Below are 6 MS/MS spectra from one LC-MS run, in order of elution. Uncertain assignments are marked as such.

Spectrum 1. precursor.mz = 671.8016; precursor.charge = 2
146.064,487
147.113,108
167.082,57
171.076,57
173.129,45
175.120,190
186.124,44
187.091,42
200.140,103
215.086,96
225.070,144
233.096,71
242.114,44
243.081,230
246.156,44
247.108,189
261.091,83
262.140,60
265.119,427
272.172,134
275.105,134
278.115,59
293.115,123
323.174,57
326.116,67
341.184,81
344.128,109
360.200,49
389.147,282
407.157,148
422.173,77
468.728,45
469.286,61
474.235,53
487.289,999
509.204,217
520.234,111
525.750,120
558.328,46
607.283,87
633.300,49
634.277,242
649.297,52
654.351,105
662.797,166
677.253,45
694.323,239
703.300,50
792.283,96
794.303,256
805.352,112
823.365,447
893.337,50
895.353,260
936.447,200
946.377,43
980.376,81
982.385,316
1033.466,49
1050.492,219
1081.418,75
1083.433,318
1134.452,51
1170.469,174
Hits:
- EYNIEK[Carbamidomethyl]SC[Carbamidomethyl]DK	likely
What each peak is:
146.064,487 <none>
147.113,108 <y1>
167.082,57 <none>
171.076,57 <none>
173.129,45 <none>
175.120,190 <none>
186.124,44 <none>
187.091,42 <none>
200.140,103 <none>
215.086,96 <none>
225.070,144 <none>
233.096,71 <none>
242.114,44 <none>
243.081,230 <none>
246.156,44 <none>
247.108,189 <none>
261.091,83 <none>
262.140,60 <y2>
265.119,427 <a2>
272.172,134 <none>
275.105,134 <b2-H2O>
278.115,59 <none>
293.115,123 <b2>
323.174,57 <none>
326.116,67 <none>
341.184,81 <none>
344.128,109 <none>
360.200,49 <none>
389.147,282 <b3-H2O>
407.157,148 <b3>
422.173,77 <y3>
468.728,45 <y7++>
469.286,61 <none>
474.235,53 <none>
487.289,999 <none>
509.204,217 <y4>
520.234,111 <none>
525.750,120 <y8++>
558.328,46 <none>
607.283,87 <y9++>
633.300,49 <none>
634.277,242 <none>
649.297,52 <none>
654.351,105 <none>
662.797,166 <precursor-H2O++>
677.253,45 <none>
694.323,239 <y5>
703.300,50 <none>
792.283,96 <none>
794.303,256 <none>
805.352,112 <y6-H2O>
823.365,447 <y6>
893.337,50 <none>
895.353,260 <none>
936.447,200 <y7>
946.377,43 <none>
980.376,81 <none>
982.385,316 <none>
1033.466,49 <y8-NH3>
1050.492,219 <y8>
1081.418,75 <none>
1083.433,318 <none>
1134.452,51 <none>
1170.469,174 <none>

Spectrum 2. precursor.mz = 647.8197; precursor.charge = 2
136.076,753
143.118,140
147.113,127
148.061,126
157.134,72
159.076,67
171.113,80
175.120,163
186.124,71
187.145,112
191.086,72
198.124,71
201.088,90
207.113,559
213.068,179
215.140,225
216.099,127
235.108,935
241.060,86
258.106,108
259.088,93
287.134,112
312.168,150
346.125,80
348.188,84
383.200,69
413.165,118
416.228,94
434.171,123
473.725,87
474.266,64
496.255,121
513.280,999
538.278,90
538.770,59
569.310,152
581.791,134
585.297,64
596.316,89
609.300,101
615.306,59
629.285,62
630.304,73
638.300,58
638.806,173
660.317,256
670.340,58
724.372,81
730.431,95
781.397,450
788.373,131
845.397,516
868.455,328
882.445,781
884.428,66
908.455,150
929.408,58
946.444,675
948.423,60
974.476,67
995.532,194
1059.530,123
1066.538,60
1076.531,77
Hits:
- YAITGQM[Oxidation]PPGSR with an M+1 precursor	near certain
What each peak is:
136.076,753 <imm(Y)>
143.118,140 <none>
147.113,127 <none>
148.061,126 <none>
157.134,72 <none>
159.076,67 <TG internal>
171.113,80 <none>
175.120,163 <y1>
186.124,71 <none>
187.145,112 <IT-CO internal>
191.086,72 <none>
198.124,71 <none>
201.088,90 <none>
207.113,559 <a2>
213.068,179 <none>
215.140,225 <IT internal>
216.099,127 <none>
235.108,935 <b2>
241.060,86 <none>
258.106,108 <none>
259.088,93 <none>
287.134,112 <TGQ internal>
312.168,150 <none>
346.125,80 <none>
348.188,84 <none>
383.200,69 <none>
413.165,118 <none>
416.228,94 <y4>
434.171,123 <TGQM[Oxidation] internal>
473.725,87 <y9++>
474.266,64 <none>
496.255,121 <y5-NH3>
513.280,999 <y5>
538.278,90 <none>
538.770,59 <none>
569.310,152 <none>
581.791,134 <none>
585.297,64 <none>
596.316,89 <y6-CH4SO>
609.300,101 <none>
615.306,59 <none>
629.285,62 <none>
630.304,73 <none>
638.300,58 <none>
638.806,173 <precursor-NH3++>
660.317,256 <y6>
670.340,58 <none>
724.372,81 <y7-CH4SO>
730.431,95 <none>
781.397,450 <y8-CH4SO>
788.373,131 <y7>
845.397,516 <y8>
868.455,328 <none>
882.445,781 <y9-CH4SO>
884.428,66 <none>
908.455,150 <none>
929.408,58 <none>
946.444,675 <y9>
948.423,60 <none>
974.476,67 <none>
995.532,194 <y10-CH4SO>
1059.530,123 <y10>
1066.538,60 <none>
1076.531,77 <none>

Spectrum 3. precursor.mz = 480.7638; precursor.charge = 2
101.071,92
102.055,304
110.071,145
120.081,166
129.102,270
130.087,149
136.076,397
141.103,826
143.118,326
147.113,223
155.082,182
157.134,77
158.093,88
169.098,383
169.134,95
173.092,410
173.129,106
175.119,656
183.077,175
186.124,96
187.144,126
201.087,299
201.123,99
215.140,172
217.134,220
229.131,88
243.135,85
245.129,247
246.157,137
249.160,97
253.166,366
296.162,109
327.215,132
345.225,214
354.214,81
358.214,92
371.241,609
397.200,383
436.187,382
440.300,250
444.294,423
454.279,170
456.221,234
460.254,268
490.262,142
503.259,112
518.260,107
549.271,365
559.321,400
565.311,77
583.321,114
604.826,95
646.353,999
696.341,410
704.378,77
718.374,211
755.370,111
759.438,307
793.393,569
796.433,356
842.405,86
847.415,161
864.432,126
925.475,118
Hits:
- EALSDVVAR with an M+1 precursor	near certain
What each peak is:
101.071,92 <none>
102.055,304 <a1>
110.071,145 <none>
120.081,166 <none>
129.102,270 <none>
130.087,149 <none>
136.076,397 <none>
141.103,826 <none>
143.118,326 <none>
147.113,223 <none>
155.082,182 <none>
157.134,77 <none>
158.093,88 <y1-NH3>
169.098,383 <none>
169.134,95 <none>
173.092,410 <a2>
173.129,106 <none>
175.119,656 <y1>
183.077,175 <b2-H2O>
186.124,96 <none>
187.144,126 <none>
201.087,299 <b2>
201.123,99 <none>
215.140,172 <none>
217.134,220 <none>
229.131,88 <y2-NH3>
243.135,85 <none>
245.129,247 <none>
246.157,137 <y2>
249.160,97 <none>
253.166,366 <none>
296.162,109 <b3-H2O>
327.215,132 <y3-H2O>
345.225,214 <y3>
354.214,81 <none>
358.214,92 <none>
371.241,609 <none>
397.200,383 <none>
436.187,382 <none>
440.300,250 <none>
444.294,423 <y4>
454.279,170 <none>
456.221,234 <none>
460.254,268 <none>
490.262,142 <none>
503.259,112 <none>
518.260,107 <none>
549.271,365 <none>
559.321,400 <y5>
565.311,77 <none>
583.321,114 <none>
604.826,95 <none>
646.353,999 <y6>
696.341,410 <none>
704.378,77 <none>
718.374,211 <none>
755.370,111 <none>
759.438,307 <y7>
793.393,569 <none>
796.433,356 <none>
842.405,86 <none>
847.415,161 <none>
864.432,126 <none>
925.475,118 <none>

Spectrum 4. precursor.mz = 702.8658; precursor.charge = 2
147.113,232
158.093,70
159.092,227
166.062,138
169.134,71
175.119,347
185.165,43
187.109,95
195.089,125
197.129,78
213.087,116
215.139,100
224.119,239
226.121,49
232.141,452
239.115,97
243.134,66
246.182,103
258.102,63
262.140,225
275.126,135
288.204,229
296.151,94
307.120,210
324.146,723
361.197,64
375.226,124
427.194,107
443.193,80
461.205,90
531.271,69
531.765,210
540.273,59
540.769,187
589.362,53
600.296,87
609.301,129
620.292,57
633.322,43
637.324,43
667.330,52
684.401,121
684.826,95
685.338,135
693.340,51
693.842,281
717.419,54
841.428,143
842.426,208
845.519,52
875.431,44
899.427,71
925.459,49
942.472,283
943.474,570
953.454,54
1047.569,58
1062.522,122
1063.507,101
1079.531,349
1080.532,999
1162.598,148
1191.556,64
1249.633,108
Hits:
- [Acetyl]-ISDSDKQTILDK	toss-up
What each peak is:
147.113,232 <y1>
158.093,70 <none>
159.092,227 <none>
166.062,138 <none>
169.134,71 <none>
175.119,347 <none>
185.165,43 <none>
187.109,95 <none>
195.089,125 <none>
197.129,78 <none>
213.087,116 <none>
215.139,100 <a2>
224.119,239 <none>
226.121,49 <none>
232.141,452 <none>
239.115,97 <none>
243.134,66 <b2>
246.182,103 <none>
258.102,63 <none>
262.140,225 <y2>
275.126,135 <none>
288.204,229 <none>
296.151,94 <none>
307.120,210 <none>
324.146,723 <none>
361.197,64 <none>
375.226,124 <y3>
427.194,107 <none>
443.193,80 <none>
461.205,90 <none>
531.271,69 <none>
531.765,210 <none>
540.273,59 <none>
540.769,187 <none>
589.362,53 <y5>
600.296,87 <none>
609.301,129 <none>
620.292,57 <none>
633.322,43 <none>
637.324,43 <none>
667.330,52 <none>
684.401,121 <none>
684.826,95 <none>
685.338,135 <none>
693.340,51 <none>
693.842,281 <none>
717.419,54 <y6>
841.428,143 <none>
842.426,208 <none>
845.519,52 <y7>
875.431,44 <none>
899.427,71 <b8-H2O>
925.459,49 <none>
942.472,283 <none>
943.474,570 <none>
953.454,54 <none>
1047.569,58 <y9>
1062.522,122 <none>
1063.507,101 <none>
1079.531,349 <none>
1080.532,999 <none>
1162.598,148 <y10>
1191.556,64 <none>
1249.633,108 <y11>

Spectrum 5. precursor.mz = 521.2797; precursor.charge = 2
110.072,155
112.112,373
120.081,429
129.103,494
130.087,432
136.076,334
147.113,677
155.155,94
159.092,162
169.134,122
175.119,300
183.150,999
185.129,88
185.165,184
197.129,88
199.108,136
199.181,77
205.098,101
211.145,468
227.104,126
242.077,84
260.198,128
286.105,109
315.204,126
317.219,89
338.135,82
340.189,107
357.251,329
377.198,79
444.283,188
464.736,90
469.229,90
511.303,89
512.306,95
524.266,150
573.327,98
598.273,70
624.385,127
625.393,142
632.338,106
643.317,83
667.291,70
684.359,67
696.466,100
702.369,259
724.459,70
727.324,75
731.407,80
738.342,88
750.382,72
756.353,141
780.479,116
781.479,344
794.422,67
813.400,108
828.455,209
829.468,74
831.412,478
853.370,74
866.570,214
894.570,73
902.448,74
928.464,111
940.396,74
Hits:
- [Delta:H(2)C(2)]-LAEEESPIK	likely
What each peak is:
110.072,155 <none>
112.112,373 <a1>
120.081,429 <none>
129.103,494 <y1-H2O>
130.087,432 <y1-NH3>
136.076,334 <none>
147.113,677 <y1>
155.155,94 <none>
159.092,162 <none>
169.134,122 <none>
175.119,300 <none>
183.150,999 <a2>
185.129,88 <none>
185.165,184 <none>
197.129,88 <none>
199.108,136 <none>
199.181,77 <none>
205.098,101 <none>
211.145,468 <b2>
227.104,126 <none>
242.077,84 <none>
260.198,128 <y2>
286.105,109 <none>
315.204,126 <none>
317.219,89 <none>
338.135,82 <none>
340.189,107 <b3>
357.251,329 <y3>
377.198,79 <none>
444.283,188 <y4>
464.736,90 <none>
469.229,90 <b4>
511.303,89 <none>
512.306,95 <none>
524.266,150 <none>
573.327,98 <y5>
598.273,70 <b5>
624.385,127 <none>
625.393,142 <none>
632.338,106 <none>
643.317,83 <none>
667.291,70 <b6-H2O>
684.359,67 <y6-H2O>
696.466,100 <none>
702.369,259 <y6>
724.459,70 <none>
727.324,75 <none>
731.407,80 <none>
738.342,88 <none>
750.382,72 <none>
756.353,141 <none>
780.479,116 <none>
781.479,344 <none>
794.422,67 <none>
813.400,108 <y7-H2O>
828.455,209 <none>
829.468,74 <none>
831.412,478 <y7>
853.370,74 <none>
866.570,214 <none>
894.570,73 <none>
902.448,74 <y8>
928.464,111 <none>
940.396,74 <none>

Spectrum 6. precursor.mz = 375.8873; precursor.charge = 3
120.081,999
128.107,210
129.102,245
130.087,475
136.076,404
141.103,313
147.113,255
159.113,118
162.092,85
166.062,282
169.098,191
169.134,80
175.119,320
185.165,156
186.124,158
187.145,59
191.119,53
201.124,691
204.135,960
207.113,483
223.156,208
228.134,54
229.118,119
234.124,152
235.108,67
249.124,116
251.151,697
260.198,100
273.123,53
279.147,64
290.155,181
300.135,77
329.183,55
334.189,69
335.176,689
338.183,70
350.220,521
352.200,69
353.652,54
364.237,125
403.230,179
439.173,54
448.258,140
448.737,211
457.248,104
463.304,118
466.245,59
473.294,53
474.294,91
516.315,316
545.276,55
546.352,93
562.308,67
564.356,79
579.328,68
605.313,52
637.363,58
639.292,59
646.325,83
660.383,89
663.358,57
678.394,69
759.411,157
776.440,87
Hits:
- VIHLTNLM[Carbamidomethyl]K	likely
What each peak is:
120.081,999 <none>
128.107,210 <none>
129.102,245 <y1-H2O>
130.087,475 <y1-NH3>
136.076,404 <none>
141.103,313 <none>
147.113,255 <y1>
159.113,118 <none>
162.092,85 <none>
166.062,282 <none>
169.098,191 <none>
169.134,80 <none>
175.119,320 <none>
185.165,156 <a2>
186.124,158 <none>
187.145,59 <none>
191.119,53 <none>
201.124,691 <none>
204.135,960 <none>
207.113,483 <none>
223.156,208 <none>
228.134,54 <none>
229.118,119 <none>
234.124,152 <none>
235.108,67 <none>
249.124,116 <none>
251.151,697 <none>
260.198,100 <none>
273.123,53 <none>
279.147,64 <none>
290.155,181 <none>
300.135,77 <none>
329.183,55 <LTN internal>
334.189,69 <HLT-H2O internal>
335.176,689 <y2>
338.183,70 <none>
350.220,521 <b3>
352.200,69 <HLT internal>
353.652,54 <none>
364.237,125 <IHL internal>
403.230,179 <none>
439.173,54 <none>
448.258,140 <y3>
448.737,211 <y7-NH3++>
457.248,104 <y7++>
463.304,118 <b4>
466.245,59 <HLTN internal>
473.294,53 <none>
474.294,91 <none>
516.315,316 <none>
545.276,55 <y4-NH3>
546.352,93 <none>
562.308,67 <y4>
564.356,79 <b5>
579.328,68 <none>
605.313,52 <none>
637.363,58 <none>
639.292,59 <none>
646.325,83 <y5-NH3>
660.383,89 <b6-H2O>
663.358,57 <y5>
678.394,69 <b6>
759.411,157 <y6-NH3>
776.440,87 <y6>

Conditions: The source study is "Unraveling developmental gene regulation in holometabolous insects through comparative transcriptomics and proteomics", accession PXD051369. The sample was obtained from Bombyx mori. Sample conditions: material: whole animal; time: pupa, day 3 post-pupation; stage: pupa. Protease for the digest: trypsin. MS instrument: Orbitrap Exploris 480 | fragmentation: HCD.